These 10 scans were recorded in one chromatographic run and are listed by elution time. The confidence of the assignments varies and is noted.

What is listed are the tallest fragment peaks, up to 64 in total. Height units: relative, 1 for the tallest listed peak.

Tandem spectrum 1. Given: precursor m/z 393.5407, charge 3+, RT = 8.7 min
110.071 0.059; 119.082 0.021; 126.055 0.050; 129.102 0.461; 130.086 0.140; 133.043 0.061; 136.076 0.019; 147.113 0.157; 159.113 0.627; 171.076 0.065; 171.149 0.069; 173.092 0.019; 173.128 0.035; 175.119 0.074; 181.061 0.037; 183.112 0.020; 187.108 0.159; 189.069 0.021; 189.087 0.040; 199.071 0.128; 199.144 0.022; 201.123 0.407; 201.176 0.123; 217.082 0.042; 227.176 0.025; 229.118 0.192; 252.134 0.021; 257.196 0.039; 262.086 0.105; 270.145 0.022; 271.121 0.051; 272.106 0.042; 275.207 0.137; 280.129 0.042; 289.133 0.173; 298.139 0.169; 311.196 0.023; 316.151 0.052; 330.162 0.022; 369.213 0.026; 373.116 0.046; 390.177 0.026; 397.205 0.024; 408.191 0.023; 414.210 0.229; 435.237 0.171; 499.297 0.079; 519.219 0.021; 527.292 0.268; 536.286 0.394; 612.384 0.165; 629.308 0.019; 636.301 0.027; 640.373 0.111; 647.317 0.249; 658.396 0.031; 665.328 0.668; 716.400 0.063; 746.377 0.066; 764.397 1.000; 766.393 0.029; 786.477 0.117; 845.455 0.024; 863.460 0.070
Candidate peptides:
1. VESVVETC(+57.02)KK [firm, 99%]
Precursor mass error: -0.9 ppm
Intensity explained: 74%
Identified fragments: 764.397 y6 | 665.328 y5 | 159.113 SV-CO internal | 129.102 y1-H2O | 201.123 a2 | 536.286 y4 | 647.317 y5-H2O | 229.118 b2 | 289.133 C(+57.02)K internal | 435.237 y3 | 298.139 b3-H2O | 187.108 SV internal | 147.113 y1 | 130.086 y1-NH3 | 275.207 y2 | 199.071 ES-H2O internal | 262.086 TC(+57.02) internal | 863.460 y7 | 171.149 VV-CO internal | 133.043 imm C(cam) | 316.151 b3 | 217.082 ES internal | 189.087 ES-CO internal | 257.196 y2-H2O | 390.177 TC(+57.02)K internal | 397.205 b4-H2O | 845.455 y7-H2O | 199.144 VV internal | 519.219 ETC(+57.02)K internal

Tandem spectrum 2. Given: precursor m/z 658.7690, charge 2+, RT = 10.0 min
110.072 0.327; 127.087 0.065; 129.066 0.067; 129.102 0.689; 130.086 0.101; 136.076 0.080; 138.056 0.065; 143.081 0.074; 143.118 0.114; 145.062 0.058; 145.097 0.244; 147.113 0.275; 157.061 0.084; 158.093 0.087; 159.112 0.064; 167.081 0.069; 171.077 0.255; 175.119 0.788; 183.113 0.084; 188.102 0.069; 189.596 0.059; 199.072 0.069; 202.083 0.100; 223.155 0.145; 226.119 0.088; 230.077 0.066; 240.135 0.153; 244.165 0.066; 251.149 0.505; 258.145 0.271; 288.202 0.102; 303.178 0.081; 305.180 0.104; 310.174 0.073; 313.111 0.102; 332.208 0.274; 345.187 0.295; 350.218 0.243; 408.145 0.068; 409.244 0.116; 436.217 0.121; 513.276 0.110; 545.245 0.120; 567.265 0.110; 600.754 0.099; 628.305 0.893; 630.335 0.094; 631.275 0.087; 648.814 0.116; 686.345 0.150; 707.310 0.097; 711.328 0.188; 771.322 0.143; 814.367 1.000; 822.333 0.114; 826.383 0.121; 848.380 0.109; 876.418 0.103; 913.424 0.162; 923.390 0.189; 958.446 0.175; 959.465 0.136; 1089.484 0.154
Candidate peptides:
1. NSQTDGM(+15.99)MMSAK [fair, 80%]
2. NSQTDGMM(+15.99)MSAK [speculative, 5%]
From protein: Protein yellow (724293, A0A7M7GX53)
Identified fragments (best match): 129.102 y1-H2O | 147.113 y1 | 923.390 y9-CH4SO | 771.322 y7 | 436.217 y4 | 567.265 y5 | 305.180 y3 | 313.111 b3-NH3 | 130.086 y1-NH3 | 202.083 b2

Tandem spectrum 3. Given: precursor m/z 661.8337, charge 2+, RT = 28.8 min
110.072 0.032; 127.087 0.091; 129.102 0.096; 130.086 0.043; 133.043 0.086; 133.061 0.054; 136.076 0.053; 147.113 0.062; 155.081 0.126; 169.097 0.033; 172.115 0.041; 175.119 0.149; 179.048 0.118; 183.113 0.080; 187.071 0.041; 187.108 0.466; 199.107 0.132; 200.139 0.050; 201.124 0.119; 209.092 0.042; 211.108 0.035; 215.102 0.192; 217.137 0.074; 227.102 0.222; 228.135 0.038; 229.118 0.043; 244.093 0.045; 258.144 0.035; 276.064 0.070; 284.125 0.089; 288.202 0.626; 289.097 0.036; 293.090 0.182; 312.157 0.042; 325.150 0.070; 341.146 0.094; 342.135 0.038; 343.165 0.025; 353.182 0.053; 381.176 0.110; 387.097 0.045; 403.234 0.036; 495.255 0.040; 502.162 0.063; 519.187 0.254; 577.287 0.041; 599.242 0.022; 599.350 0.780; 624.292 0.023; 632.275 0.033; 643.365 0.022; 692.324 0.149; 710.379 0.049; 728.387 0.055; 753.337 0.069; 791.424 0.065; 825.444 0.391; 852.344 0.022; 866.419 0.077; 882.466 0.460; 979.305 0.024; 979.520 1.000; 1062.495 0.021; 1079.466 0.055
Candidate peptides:
1. DVEPGPEPVDLR [firm, 99%]
Precursor mass error: +1.1 ppm
Intensity explained: 67%
From protein: Neutral ceramidase (LOC409628, A0A7M7GRB8)
Identified fragments: 979.520 y9 | 599.350 y5 | 288.202 y2 | 187.108 a2 | 882.466 y8 | 825.444 y7 | 227.102 EP internal | 215.102 b2 | 175.119 y1 | 199.107 EP-CO internal | 155.081 PG internal | 201.124 VE-CO internal | 381.176 EPGP internal | 127.087 PG-CO internal | 284.125 EPG internal | 728.387 y6 | 710.379 y6-H2O | 229.118 VE internal | 312.157 PVD internal | 209.092 EP-H2O internal | 211.108 VE-H2O internal

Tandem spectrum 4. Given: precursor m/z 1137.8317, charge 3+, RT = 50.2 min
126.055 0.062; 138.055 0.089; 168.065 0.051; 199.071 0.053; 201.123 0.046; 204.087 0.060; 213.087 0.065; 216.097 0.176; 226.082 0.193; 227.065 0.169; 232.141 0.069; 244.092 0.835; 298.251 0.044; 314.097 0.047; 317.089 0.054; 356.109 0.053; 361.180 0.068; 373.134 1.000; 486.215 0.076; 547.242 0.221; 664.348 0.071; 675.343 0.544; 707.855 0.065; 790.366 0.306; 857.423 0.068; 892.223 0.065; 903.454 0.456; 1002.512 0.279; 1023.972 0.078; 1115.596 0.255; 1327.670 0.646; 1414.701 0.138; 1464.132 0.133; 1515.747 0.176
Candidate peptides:
1. NEEISSC(+57.02)SMDNVASNEETSPDIVLDKGEEGR [good, 90%]
Precursor mass error: +0.2 ppm
Intensity explained: 88%
From protein: Neurobeachin isoform X1 (LOC724172, A0A7M7L674)
Identified fragments: 373.134 b3 | 244.092 b2 | 1327.670 y12 | 675.343 y6 | 903.454 y8 | 790.366 y7 | 1002.512 y9 | 1115.596 y10 | 547.242 y5 | 226.082 b2-H2O | 216.097 a2 | 1515.747 y14 | 227.065 b2-NH3 | 1414.701 y13 | 486.215 b4 | 664.348 y12^2 | 232.141 y2 | 361.180 y3 | 213.087 PD internal | 707.855 y13^2 | 356.109 b3-NH3 | 201.123 IS internal

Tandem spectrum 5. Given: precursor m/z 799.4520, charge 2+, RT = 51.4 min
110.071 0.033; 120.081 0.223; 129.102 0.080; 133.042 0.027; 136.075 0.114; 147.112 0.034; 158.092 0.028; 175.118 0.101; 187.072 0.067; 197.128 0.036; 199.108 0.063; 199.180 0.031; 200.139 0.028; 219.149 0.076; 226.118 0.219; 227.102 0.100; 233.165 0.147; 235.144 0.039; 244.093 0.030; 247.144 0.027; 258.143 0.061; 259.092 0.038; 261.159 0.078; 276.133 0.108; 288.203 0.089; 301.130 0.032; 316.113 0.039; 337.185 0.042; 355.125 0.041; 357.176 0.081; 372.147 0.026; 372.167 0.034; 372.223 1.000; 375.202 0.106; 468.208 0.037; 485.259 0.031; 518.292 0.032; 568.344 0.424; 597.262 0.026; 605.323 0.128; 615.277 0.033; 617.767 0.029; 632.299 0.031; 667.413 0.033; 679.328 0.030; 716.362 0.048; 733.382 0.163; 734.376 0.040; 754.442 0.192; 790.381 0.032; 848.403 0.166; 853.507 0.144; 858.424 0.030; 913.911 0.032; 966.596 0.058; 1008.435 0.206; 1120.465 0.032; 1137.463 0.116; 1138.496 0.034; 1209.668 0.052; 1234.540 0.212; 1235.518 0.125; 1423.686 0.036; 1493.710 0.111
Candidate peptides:
1. IFQNELVSVPVPQK [firm, 99%]
Precursor mass error: +1.2 ppm
Intensity explained: 52%
From protein: acetyl-CoA C-acetyltransferase (LOC726218, A0A7M7MX98)
Identified fragments: 372.223 y3 | 568.344 y5 | 120.081 imm F | 226.118 PQ internal | 754.442 y7 | 233.165 a2 | 853.507 y8 | 276.133 FQ internal | 357.176 NEL internal | 129.102 y1-H2O | 261.159 b2 | 258.143 y2-NH3 | 966.596 y9 | 1209.668 y11 | 197.128 VP internal | 147.112 y1 | 615.277 b5-NH3 | 667.413 y6 | 632.299 b5 | 244.093 NE internal | 372.147 QNE internal
Probable co-eluting peptide: VFQVGEEIEEPEC(+57.02)DQSTEIR/3 at m/z 798.70, with 175.118 y1 | 247.144 b2 | 288.203 y2 | 375.202 b3 | 518.292 y4 | 605.323 y5 | 733.382 y6 | 848.403 y7 | 1008.435 y8 | 1234.540 y10

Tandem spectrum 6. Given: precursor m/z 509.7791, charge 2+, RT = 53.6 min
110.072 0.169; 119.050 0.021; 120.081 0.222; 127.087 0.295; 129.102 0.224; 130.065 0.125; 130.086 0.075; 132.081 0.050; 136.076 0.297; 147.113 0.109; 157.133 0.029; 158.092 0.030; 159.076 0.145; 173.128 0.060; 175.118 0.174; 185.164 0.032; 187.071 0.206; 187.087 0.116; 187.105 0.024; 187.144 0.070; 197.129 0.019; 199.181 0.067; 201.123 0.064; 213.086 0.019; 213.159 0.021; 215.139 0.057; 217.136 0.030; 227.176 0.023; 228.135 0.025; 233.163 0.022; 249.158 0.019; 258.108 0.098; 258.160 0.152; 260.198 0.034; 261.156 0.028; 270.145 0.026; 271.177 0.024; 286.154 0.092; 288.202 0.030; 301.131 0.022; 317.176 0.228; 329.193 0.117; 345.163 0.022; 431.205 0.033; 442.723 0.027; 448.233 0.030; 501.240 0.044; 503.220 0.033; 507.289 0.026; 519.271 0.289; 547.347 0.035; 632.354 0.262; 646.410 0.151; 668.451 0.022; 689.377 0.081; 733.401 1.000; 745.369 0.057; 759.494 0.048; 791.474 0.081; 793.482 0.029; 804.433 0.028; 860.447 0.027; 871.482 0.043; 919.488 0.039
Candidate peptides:
1. VWTIAC(+57.02)LR [firm, 99%]
Precursor mass error: +0.7 ppm
Intensity explained: 35%
From protein: Coatomer subunit beta' (LOC409990, A0A7M7GEC3)
Identified fragments: 733.401 y6 | 519.271 y4 | 632.354 y5 | 175.118 y1 | 258.160 a2 | 286.154 b2 | 919.488 y7 | 431.205 y3-NH3 | 288.202 y2 | 448.233 y3 | 158.092 y1-NH3 | 271.177 y2-NH3

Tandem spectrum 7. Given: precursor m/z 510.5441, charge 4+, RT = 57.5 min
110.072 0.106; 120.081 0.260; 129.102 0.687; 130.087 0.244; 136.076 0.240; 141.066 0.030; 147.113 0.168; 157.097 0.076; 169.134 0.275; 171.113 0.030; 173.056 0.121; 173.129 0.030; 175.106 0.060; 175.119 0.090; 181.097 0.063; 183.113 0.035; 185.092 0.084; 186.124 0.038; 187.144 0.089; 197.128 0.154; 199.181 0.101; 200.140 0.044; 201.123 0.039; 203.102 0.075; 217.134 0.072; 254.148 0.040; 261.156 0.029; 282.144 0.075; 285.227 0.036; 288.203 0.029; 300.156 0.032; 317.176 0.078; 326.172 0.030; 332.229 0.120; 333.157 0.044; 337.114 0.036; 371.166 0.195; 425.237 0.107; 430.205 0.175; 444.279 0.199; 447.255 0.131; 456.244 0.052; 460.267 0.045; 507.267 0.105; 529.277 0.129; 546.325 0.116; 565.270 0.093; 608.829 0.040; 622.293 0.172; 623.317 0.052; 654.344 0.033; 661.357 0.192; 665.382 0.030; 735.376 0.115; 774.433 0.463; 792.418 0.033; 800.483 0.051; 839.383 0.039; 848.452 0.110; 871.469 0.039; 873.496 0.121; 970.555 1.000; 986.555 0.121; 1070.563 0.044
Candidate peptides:
1. IKPTTPFGQVPVLDVDGKK [good, 90%]
Precursor mass error: +0.5 ppm
Intensity explained: 39%
From protein: glutathione transferase (LOC552283, A0A7M7L0F8)
Identified fragments: 129.102 y1-H2O | 774.433 y7 | 120.081 imm F | 130.087 y1-NH3 | 661.357 y6 | 430.205 PFGQ internal | 147.113 y1 | 447.255 y4 | 529.277 PFGQV internal | 873.496 y8 | 332.229 y3 | 546.325 y5 | 425.237 PVLD internal | 282.144 PTT-H2O internal | 333.157 FGQ internal | 300.156 PTT internal

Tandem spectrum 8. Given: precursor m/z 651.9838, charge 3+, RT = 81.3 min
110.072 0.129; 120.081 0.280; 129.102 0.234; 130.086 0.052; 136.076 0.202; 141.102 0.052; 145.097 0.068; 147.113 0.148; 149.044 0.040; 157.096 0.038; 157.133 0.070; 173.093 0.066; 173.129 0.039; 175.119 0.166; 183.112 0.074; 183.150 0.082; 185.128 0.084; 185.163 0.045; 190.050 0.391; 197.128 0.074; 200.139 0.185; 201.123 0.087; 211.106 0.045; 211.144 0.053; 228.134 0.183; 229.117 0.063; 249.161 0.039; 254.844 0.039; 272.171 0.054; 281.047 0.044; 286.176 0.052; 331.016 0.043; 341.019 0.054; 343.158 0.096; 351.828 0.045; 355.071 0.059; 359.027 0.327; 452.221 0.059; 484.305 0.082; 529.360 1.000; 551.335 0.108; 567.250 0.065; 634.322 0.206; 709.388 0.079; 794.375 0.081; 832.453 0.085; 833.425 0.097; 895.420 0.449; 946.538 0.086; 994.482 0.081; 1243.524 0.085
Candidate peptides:
1. NLDLFNNEVTNLDNYR [firm, 99%]
Precursor mass error: +3.5 ppm
Intensity explained: 30%
From protein: Acidic leucine-rich nuclear phosphoprotein 32 family member A isoform X1 (413280, A0A7M7IGS2)
Identified fragments: 895.420 y7 | 120.081 imm F | 136.076 imm Y | 200.139 a2 | 228.134 b2 | 175.119 y1 | 343.158 b3 | 994.482 y8 | 794.375 y6 | 567.250 y4 | 452.221 y3 | 211.106 b2-NH3

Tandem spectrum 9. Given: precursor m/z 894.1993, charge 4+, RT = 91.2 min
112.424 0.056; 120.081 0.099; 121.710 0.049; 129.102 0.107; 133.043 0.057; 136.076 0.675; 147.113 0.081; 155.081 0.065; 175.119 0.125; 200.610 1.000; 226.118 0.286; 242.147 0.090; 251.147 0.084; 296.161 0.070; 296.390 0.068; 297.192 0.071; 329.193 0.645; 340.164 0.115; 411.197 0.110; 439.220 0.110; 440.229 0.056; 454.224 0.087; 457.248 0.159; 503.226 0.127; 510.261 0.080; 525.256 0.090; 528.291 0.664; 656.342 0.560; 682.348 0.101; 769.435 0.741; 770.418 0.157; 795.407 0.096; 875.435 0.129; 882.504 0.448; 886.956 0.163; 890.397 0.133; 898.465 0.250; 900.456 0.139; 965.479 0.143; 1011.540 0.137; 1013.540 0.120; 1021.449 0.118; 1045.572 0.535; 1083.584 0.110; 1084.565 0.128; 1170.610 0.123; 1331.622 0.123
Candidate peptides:
1. ATPQGQVLTSPGYPQNYPGGLEC(+57.02)LYILQAQPGR [good, 90%]
Precursor mass error: -1.1 ppm
Intensity explained: 58%
From protein: Sushi, von Willebrand factor type A, EGF and pentraxin domain-containing protein 1 isoform X1 (LOC412825, A0A7M7MM09)
Identified fragments: 769.435 y7 | 136.076 imm Y | 528.291 y5 | 329.193 y3 | 656.342 y6 | 1045.572 y9 | 882.504 y8 | 226.118 PQ internal | 457.248 y4 | 503.226 YPQN internal | 175.119 y1 | 411.197 PQGQ internal | 682.348 b7 | 242.147 a3 | 454.224 PGGLE internal | 510.261 PQGQV internal | 155.081 b2-H2O | 133.043 imm C(cam) | 440.229 y4-NH3

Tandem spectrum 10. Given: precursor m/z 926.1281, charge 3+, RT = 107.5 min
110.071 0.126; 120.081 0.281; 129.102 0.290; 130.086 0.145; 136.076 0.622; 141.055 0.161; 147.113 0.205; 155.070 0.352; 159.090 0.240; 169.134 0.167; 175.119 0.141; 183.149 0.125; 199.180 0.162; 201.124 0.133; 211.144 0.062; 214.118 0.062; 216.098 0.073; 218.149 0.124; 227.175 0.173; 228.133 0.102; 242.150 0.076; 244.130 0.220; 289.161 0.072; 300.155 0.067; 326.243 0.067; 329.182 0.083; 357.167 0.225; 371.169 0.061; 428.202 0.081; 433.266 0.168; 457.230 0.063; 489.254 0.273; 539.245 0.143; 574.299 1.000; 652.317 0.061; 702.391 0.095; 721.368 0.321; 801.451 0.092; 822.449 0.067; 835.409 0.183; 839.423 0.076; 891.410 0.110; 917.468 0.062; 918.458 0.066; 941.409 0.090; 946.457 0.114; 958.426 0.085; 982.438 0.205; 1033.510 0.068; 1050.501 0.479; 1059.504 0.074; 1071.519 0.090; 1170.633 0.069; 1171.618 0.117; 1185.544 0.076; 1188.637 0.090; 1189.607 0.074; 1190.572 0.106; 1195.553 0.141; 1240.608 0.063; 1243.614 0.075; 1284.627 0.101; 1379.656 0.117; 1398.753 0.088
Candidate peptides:
1. IMNSPTNEAINVLTDISQNFPMQAK [good, 90%]
Precursor mass error: +1.9 ppm
Intensity explained: 38%
From protein: UDP-glucose:glycoprotein glucosyltransferase isoform X1 (LOC412198, A0A7M7ISX2)
Identified fragments: 574.299 y5 | 1050.501 y9 | 721.368 y6 | 129.102 y1-H2O | 120.081 imm F | 147.113 y1 | 835.409 y7 | 130.086 y1-NH3 | 201.124 y2-NH3 | 218.149 y2 | 1379.656 y12 | 1284.627 b12 | 1071.519 b10 | 958.426 b9 | 329.182 y3-NH3 | 1185.544 b11

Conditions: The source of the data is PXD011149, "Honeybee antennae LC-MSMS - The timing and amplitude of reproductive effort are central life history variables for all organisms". The sample was prepared from Apis mellifera. Proteins were cut into peptides with trypsin. The data come from Q Exactive.